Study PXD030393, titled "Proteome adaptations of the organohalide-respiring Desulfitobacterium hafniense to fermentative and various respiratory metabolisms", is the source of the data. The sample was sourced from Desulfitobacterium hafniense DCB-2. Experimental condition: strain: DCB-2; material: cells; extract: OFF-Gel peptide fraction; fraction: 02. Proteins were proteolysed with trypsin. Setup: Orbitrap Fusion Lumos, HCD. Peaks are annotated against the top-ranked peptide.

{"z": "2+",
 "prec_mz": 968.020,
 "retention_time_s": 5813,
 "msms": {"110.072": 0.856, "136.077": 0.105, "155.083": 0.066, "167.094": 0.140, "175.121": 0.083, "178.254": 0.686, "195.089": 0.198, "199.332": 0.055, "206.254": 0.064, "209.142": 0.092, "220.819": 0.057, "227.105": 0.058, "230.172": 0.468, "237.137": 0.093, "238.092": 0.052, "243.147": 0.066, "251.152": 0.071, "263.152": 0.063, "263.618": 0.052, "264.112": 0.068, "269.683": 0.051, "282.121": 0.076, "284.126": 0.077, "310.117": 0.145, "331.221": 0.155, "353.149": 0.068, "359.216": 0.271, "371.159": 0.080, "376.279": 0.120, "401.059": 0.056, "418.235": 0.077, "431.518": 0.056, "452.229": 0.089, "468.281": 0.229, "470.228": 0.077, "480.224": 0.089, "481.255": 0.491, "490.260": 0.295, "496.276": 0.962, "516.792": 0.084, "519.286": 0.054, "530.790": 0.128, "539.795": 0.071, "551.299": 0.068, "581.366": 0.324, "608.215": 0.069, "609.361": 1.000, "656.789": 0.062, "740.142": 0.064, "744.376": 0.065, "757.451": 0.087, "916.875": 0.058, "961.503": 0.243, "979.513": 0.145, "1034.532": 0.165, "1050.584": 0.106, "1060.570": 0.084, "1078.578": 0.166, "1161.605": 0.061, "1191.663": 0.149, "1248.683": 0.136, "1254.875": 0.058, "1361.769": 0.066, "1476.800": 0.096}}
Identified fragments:
110.072: Imm-H
167.094: internal GH-28
195.089: internal GH
209.142: internal HV-28
227.105: internal PE
230.172: intact tag
237.137: internal HV
251.152: internal HL
284.126: internal PEG
310.117: internal DGH
331.221: a1
359.216: b1
371.159: internal PEGS
468.281: a2
470.228: internal PEGSV
496.276: b2
530.790: b8-18^2
539.795: b8^2
581.366: a3
609.361: b3
744.376: y7
961.503: b7-18
979.513: b7
1050.584: a8
1060.570: b8-18
1078.578: b8
1191.663: b9
1248.683: b10
1361.769: b11
1476.800: b12
Best hit: (tmt)-EHLPEGSVLGLDGHVF - 99%
Modifications: a TMT 6/10/11-plex tag on the N-terminus
Theoretical neutral mass: 1934.0101 Da
Explained intensity: 64%
Backbone bonds with an ion: 9 of 15
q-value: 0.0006
Protein match: Peptidase M24 (Dhaf_4587, B8FWU0)
Species: Desulfitobacterium hafniense
Precursor neutral mass: 1934.025 Da